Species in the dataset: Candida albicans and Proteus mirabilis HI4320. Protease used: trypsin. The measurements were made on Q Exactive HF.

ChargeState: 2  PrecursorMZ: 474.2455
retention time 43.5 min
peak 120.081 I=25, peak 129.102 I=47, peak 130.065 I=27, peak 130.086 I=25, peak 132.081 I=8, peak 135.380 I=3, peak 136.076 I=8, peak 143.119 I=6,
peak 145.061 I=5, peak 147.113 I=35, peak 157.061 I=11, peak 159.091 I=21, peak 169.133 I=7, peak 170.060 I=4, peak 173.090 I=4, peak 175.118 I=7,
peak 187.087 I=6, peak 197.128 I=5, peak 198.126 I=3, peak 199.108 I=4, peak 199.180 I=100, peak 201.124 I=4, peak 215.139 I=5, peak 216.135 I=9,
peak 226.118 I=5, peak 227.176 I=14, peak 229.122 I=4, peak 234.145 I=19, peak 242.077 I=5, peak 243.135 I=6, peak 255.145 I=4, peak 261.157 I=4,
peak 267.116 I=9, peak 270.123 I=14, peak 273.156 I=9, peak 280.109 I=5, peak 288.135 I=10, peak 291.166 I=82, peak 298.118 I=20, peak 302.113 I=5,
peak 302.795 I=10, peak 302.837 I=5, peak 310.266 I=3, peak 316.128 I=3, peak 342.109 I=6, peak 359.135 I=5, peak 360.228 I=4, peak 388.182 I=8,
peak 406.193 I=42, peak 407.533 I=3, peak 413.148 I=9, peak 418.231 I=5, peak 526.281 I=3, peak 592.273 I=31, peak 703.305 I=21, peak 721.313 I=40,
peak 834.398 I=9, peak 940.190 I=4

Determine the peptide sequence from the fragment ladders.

Given a precursor m/z of 474.2455 and a charge of 2+, the neutral mass equals 946.476 Da.

y series (read from the C-terminus; start 19.018, water plus a proton):
y1 147.113: +128.095 = K
y2 234.145: +87.032 = S
y3 291.166: +57.021 = G
y4 406.193: +115.027 = D
y5 592.273: +186.080 = W
y6 721.313: +129.040 = E
y7 834.398: +113.085 = L/I
What remains between the final y ion and the whole peptide (MH+)? 113.09 = L/I

The spectrum is assigned to LIEWDGSK, calculated mass 946.476 Da. Caveat: nothing in these steps tells L from I.

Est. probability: 0.99
Assigned peaks: y1-H2O = 129.102; y1-NH3 = 130.086; internal-GS = 145.061; y1 = 147.113; imm W = 159.091; a2 = 199.180; internal-IE-CO = 215.139; y2-H2O = 216.135; b2 = 227.176; y2 = 234.145; internal-IE = 243.135; y3-H2O = 273.156; internal-EW-CO = 288.135; y3 = 291.166; internal-EW-H2O = 298.118; internal-WD = 302.113; internal-EW = 316.128; internal-WDG = 359.135; y4-H2O = 388.182; y4 = 406.193; y5 = 592.273; y6-H2O = 703.305; y6 = 721.313; y7 = 834.398